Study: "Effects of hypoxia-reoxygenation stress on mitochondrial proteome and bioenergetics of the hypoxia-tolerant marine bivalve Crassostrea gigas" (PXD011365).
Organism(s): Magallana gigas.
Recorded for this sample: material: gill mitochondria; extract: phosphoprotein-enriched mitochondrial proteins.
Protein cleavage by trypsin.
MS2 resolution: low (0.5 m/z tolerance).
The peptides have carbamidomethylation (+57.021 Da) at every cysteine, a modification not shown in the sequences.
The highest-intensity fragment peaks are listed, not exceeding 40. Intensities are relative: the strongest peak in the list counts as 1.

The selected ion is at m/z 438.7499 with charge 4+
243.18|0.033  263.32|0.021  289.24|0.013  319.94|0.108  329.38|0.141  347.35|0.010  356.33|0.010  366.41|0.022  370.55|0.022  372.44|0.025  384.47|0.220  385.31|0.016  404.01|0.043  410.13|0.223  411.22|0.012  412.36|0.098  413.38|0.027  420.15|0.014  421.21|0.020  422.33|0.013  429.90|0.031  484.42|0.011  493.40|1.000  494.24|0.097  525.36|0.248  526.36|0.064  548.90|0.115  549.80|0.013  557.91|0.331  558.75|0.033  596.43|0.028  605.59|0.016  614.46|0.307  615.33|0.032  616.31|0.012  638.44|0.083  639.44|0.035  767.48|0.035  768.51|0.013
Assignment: KGILILEPFHSLDNR
How sure: almost certain
Runners-up: none in contention
PTMs: none | Chemical formula: C80H130N22O22 | Monoisotopic mass: 1750.9730 Da | Precursor mass error: -1.4 ppm | Cleavages seen: 4 of 14 | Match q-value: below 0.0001 | Precursor neutral mass: 1750.970 Da | Stretches of unproven order: K1-L4, P8-R15
Ions assigned:
y8^2: 493.40
y8^3: 329.38
y9^2: 557.91
y10^2: 614.46
y10^3: 410.13
b4: 412.36
b5: 525.36
b5^2: 263.32
b6: 638.44
b6^2: 319.94
b7: 767.48
b7^2: 384.47
y9-H2O^2: 548.90
b4 iso1: 413.38
b5 iso1: 526.36
b6 iso1: 639.44
b7 iso1: 768.51